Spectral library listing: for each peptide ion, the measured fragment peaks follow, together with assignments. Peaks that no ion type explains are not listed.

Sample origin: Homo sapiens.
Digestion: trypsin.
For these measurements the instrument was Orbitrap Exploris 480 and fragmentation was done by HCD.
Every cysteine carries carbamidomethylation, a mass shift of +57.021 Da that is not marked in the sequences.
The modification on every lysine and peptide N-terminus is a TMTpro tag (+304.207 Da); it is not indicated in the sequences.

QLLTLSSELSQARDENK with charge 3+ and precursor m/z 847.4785
305.214=57.8% (intact tag)
405.281=17.1% (a1)
433.273=74.1% (b1)
451.320=100.0% (y1)
546.357=55.4% (b2)
565.365=18.9% (y2)
659.440=44.8% (b3)
694.411=17.9% (y3)
747.384=10.7% (y10++)
760.489=40.6% (b4)
809.436=18.4% (y4)
841.473=14.8% (prec-H2O+++)
855.570=11.7% (b5-H2O)
873.580=24.2% (b5)
924.016=14.0% (b14++)
941.500=20.1% (y14++)
998.046=20.9% (y15++)
1046.063=12.0% (y16-NH3++)
1054.567=38.1% (y16++)
1251.668=16.9% (y8)
1364.750=16.2% (y9)
1667.854=37.3% (y12)
1780.948=16.0% (y13)
1881.999=23.2% (y14)
Assignment confidence: 0.99

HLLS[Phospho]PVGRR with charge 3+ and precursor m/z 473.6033
110.071=21.9% (Imm-H)
112.087=7.9% (Imm-R-NH3)
157.109=3.6% (y1-H2O)
175.119=35.8% (y1)
221.640=18.9% (b1++)
278.184=5.9% (b2++)
292.685=24.2% (y5++)
305.214=9.1% (intact tag)
327.197=7.2% (y6-H3PO4++)
369.235=5.9% (b4-H3PO4++)
383.738=6.8% (y7-H3PO4++)
388.241=6.2% (y3)
414.278=16.2% (a1)
440.280=7.3% (y8-H3PO4++)
440.944=100.0% (prec-H3PO4+++)
442.273=69.3% (b1)
470.284=5.0% (y4-NH3)
527.362=5.2% (a2)
555.357=18.8% (b2)
567.337=5.5% (y5-NH3)
653.383=9.2% (y6-H3PO4)
737.464=7.4% (b4-H3PO4)
766.466=13.5% (y7-H3PO4)
879.552=7.2% (y8-H3PO4)
Assignment confidence: 0.99

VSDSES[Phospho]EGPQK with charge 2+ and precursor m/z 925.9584
305.215=88.6% (intact tag)
376.288=50.5% (a1)
404.283=99.7% (b1)
451.320=97.1% (y1)
491.316=19.7% (b2)
606.341=100.0% (b3)
676.431=62.0% (y3)
693.376=16.8% (b4)
733.451=91.6% (y4)
822.417=27.7% (b5)
862.495=29.8% (y5)
876.966=15.4% (prec-H3PO4++)
891.437=34.8% (b6-H3PO4)
931.515=27.4% (y6-H3PO4)
1020.478=32.8% (b7-H3PO4)
1021.482=34.4% (b7-H3PO4 isotope)
1077.502=22.9% (b8-H3PO4)
1147.587=20.6% (y8-H3PO4)
1302.613=12.1% (b10-H3PO4)
1349.651=19.0% (y10-H3PO4)
Assignment confidence: 0.99

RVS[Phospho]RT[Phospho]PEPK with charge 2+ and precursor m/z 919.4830
305.214=16.2% (intact tag)
451.319=6.7% (y1)
461.315=17.6% (b1)
532.388=8.6% (a2)
548.372=98.1% (y2)
560.383=8.8% (b2)
629.405=14.6% (b3-H3PO4)
756.456=8.9% (y4-H2O)
774.467=56.7% (y4)
785.502=9.6% (b4-H3PO4)
870.494=100.0% (prec-H3PO4++)
966.520=26.5% (b5-H3PO4)
1192.612=15.4% (b7-H3PO4)
Assignment confidence: 0.99

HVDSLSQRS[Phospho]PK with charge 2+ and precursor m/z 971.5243
305.214=8.5% (intact tag)
414.278=7.7% (a1)
442.273=18.0% (b1)
451.320=4.6% (y1)
513.347=1.9% (a2)
541.342=6.9% (b2)
548.372=30.0% (y2)
594.854=3.3% (y8-H3PO4++)
614.343=2.1% (b8++)
617.394=4.4% (y3-H3PO4)
643.843=2.2% (y8++)
648.852=7.1% (b9-H3PO4++)
656.369=17.7% (b3)
743.401=3.0% (b4)
838.480=1.9% (b5-H2O)
856.491=2.6% (b5)
922.535=100.0% (prec-H3PO4++)
943.517=2.2% (b6)
962.520=3.0% (prec-H2O++)
988.586=2.7% (y6-H3PO4)
1071.577=3.9% (b7)
1188.701=12.4% (y8-H3PO4)
1227.675=4.6% (b8)
1286.687=6.3% (y8)
1296.697=22.9% (b9-H3PO4)
1303.726=5.6% (y9-H3PO4)
1402.799=5.6% (y10-H3PO4)
Assignment confidence: 0.99

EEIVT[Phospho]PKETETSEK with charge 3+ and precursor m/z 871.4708
305.215=31.9% (intact tag)
434.257=28.6% (b1)
451.320=35.6% (y1)
563.299=51.2% (b2)
580.365=15.8% (y2)
648.389=12.3% (a3)
667.394=17.1% (y3)
676.383=49.4% (b3)
768.444=23.1% (y4)
775.452=33.1% (b4)
828.969=61.1% (y9++)
838.811=32.9% (prec-H3PO4+++)
839.145=77.7% (prec-H3PO4+++ isotope)
858.490=100.0% (b5-H3PO4)
897.486=9.1% (y5)
920.023=7.6% (y11-H3PO4++)
998.533=16.7% (y6)
1127.581=15.0% (y7)
Assignment confidence: 0.99